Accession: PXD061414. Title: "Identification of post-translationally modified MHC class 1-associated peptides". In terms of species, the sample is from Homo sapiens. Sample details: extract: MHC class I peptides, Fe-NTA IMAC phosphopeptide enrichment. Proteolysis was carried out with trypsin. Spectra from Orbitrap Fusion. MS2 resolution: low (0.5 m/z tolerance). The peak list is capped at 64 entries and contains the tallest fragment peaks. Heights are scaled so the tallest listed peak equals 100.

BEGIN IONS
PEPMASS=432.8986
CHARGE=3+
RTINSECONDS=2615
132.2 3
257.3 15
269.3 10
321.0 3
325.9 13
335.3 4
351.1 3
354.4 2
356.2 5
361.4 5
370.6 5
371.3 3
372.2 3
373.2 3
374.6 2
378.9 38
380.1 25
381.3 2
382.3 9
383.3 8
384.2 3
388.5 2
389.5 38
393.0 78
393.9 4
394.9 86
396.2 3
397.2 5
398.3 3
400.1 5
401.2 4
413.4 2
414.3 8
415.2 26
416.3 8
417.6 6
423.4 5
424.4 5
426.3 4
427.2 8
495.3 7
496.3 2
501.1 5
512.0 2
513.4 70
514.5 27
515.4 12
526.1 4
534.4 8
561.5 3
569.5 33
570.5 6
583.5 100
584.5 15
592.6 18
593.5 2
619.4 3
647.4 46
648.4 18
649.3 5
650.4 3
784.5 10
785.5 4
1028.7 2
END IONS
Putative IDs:
1. QLRHLHRT(ph)R, doubtful, 35%
Measured neutral mass: 1295.674 Da
Explained peaks:
y2: 356.2
b6^2: 393.0
y3-98: 414.3
prec-18^3: 427.2